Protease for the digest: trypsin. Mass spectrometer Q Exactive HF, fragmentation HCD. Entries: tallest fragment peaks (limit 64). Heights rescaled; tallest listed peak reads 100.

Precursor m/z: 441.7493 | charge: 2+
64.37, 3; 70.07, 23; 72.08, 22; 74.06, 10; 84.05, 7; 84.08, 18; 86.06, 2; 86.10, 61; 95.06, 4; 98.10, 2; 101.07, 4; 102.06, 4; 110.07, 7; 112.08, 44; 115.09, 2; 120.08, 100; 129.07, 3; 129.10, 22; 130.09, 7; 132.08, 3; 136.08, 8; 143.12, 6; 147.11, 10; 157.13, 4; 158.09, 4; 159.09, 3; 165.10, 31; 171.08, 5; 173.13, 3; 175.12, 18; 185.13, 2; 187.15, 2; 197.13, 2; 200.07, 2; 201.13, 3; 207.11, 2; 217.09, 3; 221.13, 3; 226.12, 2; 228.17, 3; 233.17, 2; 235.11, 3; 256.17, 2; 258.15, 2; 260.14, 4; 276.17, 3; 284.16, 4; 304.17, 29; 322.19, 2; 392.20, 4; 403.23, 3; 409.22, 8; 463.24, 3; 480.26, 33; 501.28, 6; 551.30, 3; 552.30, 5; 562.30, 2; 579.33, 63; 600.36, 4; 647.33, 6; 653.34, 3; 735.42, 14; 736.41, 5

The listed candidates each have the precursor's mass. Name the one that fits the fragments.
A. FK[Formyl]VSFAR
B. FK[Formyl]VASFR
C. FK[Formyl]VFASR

The answer is FK[Formyl]VASFR, option B. A count of matched b and y ions gives 6 for A, 8 for B and 6 for C.

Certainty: 90%
Peak labels:
- V immonium, 72.08
- F immonium, 120.08
- y1-NH3, 158.09
- y1, 175.12
- internal-SF-CO, 207.11
- internal-K[Formyl]V-CO, 228.17
- internal-SF, 235.11
- internal-K[Formyl]V, 256.17
- internal-VAS, 258.15
- a2, 276.17
- b2, 304.17
- y2, 322.19
- y3-NH3, 392.20
- b3, 403.23
- y3, 409.22
- y4, 480.26
- y5-NH3, 562.30
- y5, 579.33
- y6, 735.42